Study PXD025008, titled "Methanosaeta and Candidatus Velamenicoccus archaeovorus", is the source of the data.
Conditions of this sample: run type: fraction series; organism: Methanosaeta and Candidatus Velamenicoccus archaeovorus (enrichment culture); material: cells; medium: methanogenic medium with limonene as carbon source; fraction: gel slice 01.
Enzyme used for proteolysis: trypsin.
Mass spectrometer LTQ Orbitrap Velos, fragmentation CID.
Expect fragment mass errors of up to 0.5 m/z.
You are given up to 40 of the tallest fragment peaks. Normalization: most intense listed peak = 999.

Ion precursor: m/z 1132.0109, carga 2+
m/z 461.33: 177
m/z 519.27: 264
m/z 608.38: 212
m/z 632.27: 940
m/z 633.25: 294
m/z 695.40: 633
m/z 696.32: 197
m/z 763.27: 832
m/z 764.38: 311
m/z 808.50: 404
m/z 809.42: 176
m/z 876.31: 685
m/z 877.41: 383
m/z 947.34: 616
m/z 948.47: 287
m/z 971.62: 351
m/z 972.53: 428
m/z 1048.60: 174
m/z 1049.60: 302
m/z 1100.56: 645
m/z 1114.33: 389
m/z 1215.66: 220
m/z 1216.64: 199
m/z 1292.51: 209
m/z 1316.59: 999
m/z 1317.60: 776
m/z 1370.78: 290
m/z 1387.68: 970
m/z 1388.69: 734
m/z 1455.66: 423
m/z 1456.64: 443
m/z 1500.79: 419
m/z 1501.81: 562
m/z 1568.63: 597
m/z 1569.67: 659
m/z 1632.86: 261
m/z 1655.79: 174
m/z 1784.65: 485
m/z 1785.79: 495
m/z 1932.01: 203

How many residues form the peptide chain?
Its length is 19 residues.

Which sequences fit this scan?
(pyro)-QYEDLMLATDEYLSM(ox)QVSK
Confidence in the match: 0.99

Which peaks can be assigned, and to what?
461.33: y4+, 519.27: b4+, 608.38: y5+, 632.27: b5+, 633.25: b5+ M+1, 695.40: y6+, 696.32: y6+ M+1, 763.27: b6+, 764.38: b6+ M+1, 808.50: y7+, 809.42: y7+ M+1, 876.31: b7+, 877.41: b7+ M+1, 947.34: b8+, 948.47: b8+ M+1, 971.62: y8+, 1048.60: b9+, 1100.56: y9+, 1215.66: y10+, 1216.64: y10+ M+1, 1292.51: b11+, 1316.59: y11+, 1317.60: y11+ M+1, 1370.78: y12-NH3+, 1387.68: y12+, 1388.69: y12+ M+1, 1455.66: b12+, 1456.64: b12+ M+1, 1500.79: y13+, 1568.63: b13+, 1569.67: b13+ M+1, 1655.79: b14+

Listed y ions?
y4, y5, y6, y7, y8, y9, y10, y11, y12 and y13.

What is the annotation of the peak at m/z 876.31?
m/z 876.31 is assigned as b7+, that is, the first 7 residues (QYEDLML), charge 1+.

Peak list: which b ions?
b4, b5, b6, b7, b8, b9, b11, b12, b13 and b14.